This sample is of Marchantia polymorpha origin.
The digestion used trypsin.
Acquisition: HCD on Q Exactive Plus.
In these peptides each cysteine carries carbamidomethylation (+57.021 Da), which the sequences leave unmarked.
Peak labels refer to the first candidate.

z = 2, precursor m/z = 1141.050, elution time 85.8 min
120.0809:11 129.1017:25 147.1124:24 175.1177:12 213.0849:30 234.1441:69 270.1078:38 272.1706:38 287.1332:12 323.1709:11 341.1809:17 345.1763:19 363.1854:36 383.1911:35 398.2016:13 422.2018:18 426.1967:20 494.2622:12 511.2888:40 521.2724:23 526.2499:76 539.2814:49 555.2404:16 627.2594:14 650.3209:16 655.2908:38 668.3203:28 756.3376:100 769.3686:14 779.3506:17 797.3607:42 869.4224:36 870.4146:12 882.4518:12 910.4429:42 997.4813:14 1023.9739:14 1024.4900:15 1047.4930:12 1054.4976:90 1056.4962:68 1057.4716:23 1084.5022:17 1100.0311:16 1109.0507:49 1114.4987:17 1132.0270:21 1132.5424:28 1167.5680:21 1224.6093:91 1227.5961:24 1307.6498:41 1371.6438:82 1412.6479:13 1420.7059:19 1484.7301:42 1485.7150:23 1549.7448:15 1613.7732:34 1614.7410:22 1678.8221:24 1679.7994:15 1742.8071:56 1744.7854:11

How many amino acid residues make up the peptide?
Its length is 21 residues.

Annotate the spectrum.
147.11	y1 +K
234.14	y2 +S
363.19	y3 +E
526.25	y4 +Y
655.29	y5 +E
756.34	y6 +T
869.42	y7 +I
997.48	y8 +Q
1054.50	y9 +G
1167.57	y10 +L
1224.61	y11 +G
1371.64	y12 +M[Oxidation]
1484.73	y13 +I
1613.77	y14 +E
1742.81	y15 +E
1084.50	y20 2+
383.19	b4
539.28	b6 +GV
668.32	b7 +E
797.36	b8 +E
910.44	b9 +I
1057.47	b10 +M[Oxidation]
1114.50	b11 +G
1227.60	b12 +L
1412.65	b14 +GQ
129.10	y1-H2O
345.18	y3-H2O
1307.65	y12-CH4SO
1047.49	y19-NH3 2+
422.20	b5-H2O
521.27	b6-H2O
650.32	b7-H2O
779.35	b8-H2O
511.29	a6
769.37	a8
882.45	a9
1109.05	precursor-CH4SO 2+
1132.03	precursor-H2O 2+
1132.54	precursor-NH3 2+
213.08	internal-PN[Deamidated]
270.11	internal-GPN[Deamidated]
627.26	internal-PN[Deamidated]GVEE

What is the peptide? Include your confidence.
{"LGPN[Deamidated]GVEEIM[Oxidation]GLGQITEYESK": "high, 95%"}

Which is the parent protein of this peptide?
Malate dehydrogenase (AXG93_4905s1040, A0A176VHL4), residues 305 to 325.

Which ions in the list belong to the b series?
b4, b6, b7, b8, b9, b10, b11, b12 and b14.